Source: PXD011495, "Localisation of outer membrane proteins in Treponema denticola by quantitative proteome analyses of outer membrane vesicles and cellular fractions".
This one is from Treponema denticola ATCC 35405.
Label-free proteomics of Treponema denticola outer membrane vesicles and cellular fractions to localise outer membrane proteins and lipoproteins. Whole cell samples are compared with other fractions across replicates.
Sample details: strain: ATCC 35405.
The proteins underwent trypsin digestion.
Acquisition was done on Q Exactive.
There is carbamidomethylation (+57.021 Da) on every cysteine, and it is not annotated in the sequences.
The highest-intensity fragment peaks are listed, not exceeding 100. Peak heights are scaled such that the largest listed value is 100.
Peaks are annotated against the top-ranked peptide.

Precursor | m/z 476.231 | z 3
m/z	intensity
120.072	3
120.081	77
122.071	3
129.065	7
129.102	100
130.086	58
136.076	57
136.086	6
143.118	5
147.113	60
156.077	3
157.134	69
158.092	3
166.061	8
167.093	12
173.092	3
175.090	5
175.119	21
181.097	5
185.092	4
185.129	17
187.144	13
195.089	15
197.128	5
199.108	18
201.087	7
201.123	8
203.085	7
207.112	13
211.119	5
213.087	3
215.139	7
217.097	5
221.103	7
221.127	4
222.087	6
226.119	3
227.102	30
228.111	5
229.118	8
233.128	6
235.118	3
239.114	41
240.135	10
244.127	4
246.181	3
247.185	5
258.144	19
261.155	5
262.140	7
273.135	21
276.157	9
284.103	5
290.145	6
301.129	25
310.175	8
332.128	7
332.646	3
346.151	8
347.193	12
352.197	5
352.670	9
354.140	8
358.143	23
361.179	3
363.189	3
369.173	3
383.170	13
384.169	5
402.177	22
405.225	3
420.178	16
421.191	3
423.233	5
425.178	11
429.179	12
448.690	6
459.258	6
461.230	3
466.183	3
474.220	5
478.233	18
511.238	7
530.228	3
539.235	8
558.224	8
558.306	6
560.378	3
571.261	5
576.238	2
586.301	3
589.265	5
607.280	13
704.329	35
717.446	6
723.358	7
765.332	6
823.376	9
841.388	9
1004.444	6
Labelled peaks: y1 +K = 147.11; y2 +E = 276.16; y3 +A = 347.19; y4 +M = 478.23; y5 +E = 607.28; y6 +P = 704.33; y6++ = 352.67; y7 +H = 841.39; y7++ = 421.19; y8 +Y = 1004.44; y9++ +H = 571.26; b2 +AL = 185.13; b4 +TH = 423.23; b5 +Y = 586.30; b6 +H = 723.36; y1-H2O = 129.10; y1-NH3 = 130.09; y2-H2O = 258.14; y5-H2O = 589.27; y7-H2O = 823.38; b4-H2O = 405.23; a2 = 157.13; a5 = 558.31; internal EMA = 332.13; internal LTH = 352.20; internal PEM = 358.14; internal THY-H2O = 384.17; internal THY = 402.18; internal PEMA = 429.18; internal THYH = 539.24; internal PEMAE = 558.22; imm. Y = 136.08
Best candidate: ALTHYHPEMAEK
Chance of being right: 0.99
Alternatives: none
Chemical formula: C63H95N17O19S
Intensity explained: 51%
Bond coverage: 10 of 11
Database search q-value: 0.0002
From protein: Calcineurin-like phosphoesterase domain-containing protein (TDE_1124, Q73NM8)
Location: 63-74
Taxon: Treponema denticola